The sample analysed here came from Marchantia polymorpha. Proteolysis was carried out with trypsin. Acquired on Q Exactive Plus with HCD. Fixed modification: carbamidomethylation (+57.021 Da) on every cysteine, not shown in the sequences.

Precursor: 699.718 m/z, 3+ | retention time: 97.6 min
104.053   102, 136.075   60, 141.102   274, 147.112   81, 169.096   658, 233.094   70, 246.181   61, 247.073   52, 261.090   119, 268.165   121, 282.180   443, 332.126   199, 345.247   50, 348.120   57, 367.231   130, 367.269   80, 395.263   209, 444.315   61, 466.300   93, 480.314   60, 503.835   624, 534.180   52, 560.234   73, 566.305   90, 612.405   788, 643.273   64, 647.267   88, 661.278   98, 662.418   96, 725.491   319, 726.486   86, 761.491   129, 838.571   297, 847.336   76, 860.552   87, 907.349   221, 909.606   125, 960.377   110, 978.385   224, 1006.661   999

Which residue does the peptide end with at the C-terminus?
K (lysine).

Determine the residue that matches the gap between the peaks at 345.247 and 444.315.
The peaks are 99.068 apart, matching valine (V) with residue mass 99.068.

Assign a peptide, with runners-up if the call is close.
MEALDTMDAIPAILPAVVVK
Estimated probability: 99%

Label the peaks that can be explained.
1006.661: y10
612.405: y6
169.096: internal PA
503.835: y10^2
282.180: internal AIP
725.491: y7
838.571: y8
141.102: internal PA-CO
978.385: b9
907.349: b8
395.263: internal IPAI
332.126: b3
367.231: internal PAVV
909.606: y9
268.165: internal PAV
261.090: b2
960.377: b9-H2O
104.053: M immonium
661.278: b6
466.300: internal PAVVV
147.112: y1
560.234: b5
233.094: a2
643.273: b6-H2O
444.315: y4
246.181: y2
348.120: internal DTM
247.073: internal MD
345.247: y3

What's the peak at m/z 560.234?
m/z 560.234 is due to b5, that is, the first 5 residues (MEALD), charge 1+.

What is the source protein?
NOT2/NOT3/NOT5 C-terminal domain-containing protein (AXG93_1299s1050, A0A176WQA9), residues 274 to 293 (not unique: other genes encoding it, 1).